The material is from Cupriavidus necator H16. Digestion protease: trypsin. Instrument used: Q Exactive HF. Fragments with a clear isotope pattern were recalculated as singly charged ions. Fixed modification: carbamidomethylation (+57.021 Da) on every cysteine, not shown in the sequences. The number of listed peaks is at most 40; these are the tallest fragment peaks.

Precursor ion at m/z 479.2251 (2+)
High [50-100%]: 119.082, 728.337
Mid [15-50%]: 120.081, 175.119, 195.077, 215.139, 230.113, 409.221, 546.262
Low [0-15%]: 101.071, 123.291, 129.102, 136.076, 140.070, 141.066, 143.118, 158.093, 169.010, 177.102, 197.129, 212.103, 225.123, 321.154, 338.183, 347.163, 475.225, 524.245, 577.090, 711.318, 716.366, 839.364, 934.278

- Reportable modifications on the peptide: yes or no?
  The answer is no.

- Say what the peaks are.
  y(1) +R (175.119); y(2) +Y (338.183); y(3) +A (409.221); y(4) +D (524.245); y(6) +GF (728.337); b(2) +TQ (230.113); y(1)-NH3 (158.093); y(2)-NH3 (321.154); y(6)-NH3 (711.318); y(7)-NH3 (839.364); b(2)-H2O (212.103); Q immonium (101.071); F immonium (120.081); Y immonium (136.076)

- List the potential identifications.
  TQGFDAYR
ID confidence: 99%

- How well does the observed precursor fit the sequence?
  The m/z should be 479.2249 in theory, so the error is +0.5 ppm.